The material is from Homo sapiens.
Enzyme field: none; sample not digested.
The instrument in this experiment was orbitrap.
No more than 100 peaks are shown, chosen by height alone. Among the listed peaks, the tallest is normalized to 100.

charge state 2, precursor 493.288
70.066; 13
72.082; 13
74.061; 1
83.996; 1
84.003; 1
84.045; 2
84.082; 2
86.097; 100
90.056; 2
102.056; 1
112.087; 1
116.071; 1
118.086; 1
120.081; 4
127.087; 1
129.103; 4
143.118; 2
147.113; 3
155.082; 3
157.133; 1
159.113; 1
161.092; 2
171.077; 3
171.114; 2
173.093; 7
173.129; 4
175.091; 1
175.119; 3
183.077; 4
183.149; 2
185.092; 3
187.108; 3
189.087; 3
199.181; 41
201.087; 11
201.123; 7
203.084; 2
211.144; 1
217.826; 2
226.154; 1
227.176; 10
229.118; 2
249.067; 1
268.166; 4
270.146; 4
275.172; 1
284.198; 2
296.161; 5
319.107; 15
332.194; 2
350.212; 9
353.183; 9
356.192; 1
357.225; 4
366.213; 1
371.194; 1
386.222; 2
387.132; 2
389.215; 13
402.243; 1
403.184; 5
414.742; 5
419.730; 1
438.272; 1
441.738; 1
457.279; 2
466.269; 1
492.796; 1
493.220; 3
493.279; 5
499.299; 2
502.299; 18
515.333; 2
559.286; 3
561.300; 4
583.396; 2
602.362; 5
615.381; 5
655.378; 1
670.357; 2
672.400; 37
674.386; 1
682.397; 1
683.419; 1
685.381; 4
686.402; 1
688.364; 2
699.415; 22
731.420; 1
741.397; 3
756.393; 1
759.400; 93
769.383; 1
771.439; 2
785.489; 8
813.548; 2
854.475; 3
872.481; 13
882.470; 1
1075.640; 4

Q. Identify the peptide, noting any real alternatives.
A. EAIGLLGGQK
How sure: confident

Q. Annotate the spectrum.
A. immonium E-H2O = 84.045, immonium K-NH3 = 84.082, immonium L/I = 86.097, a1 = 102.056, y1-H2O = 129.103, y1 = 147.113, a2 = 173.093, b2-H2O = 183.077, b2 = 201.087, y2 = 275.172, IGL internal = 284.198, b3-H2O = 296.161, y3 = 332.194, b4-H2O = 353.183, LGGQ internal = 356.192, b4 = 371.194, y4 = 389.215, b5-H2O = 466.269, y5 = 502.299, y6 = 615.381, y7-NH3 = 655.378, y7 = 672.400, y8 = 785.489

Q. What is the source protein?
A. Ubiquitin carboxyl-terminal hydrolase 1 (USP1, O94782), residues 664 to 673.

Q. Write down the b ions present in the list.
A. b2 and b4.

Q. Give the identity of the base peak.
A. You are looking at immonium L/I at m/z 86.097, which corresponds to the immonium ion of leucine or isoleucine.

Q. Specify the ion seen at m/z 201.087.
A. The ion observed at m/z 201.087 is b2. It represents the first 2 residues (EA), charge 1+.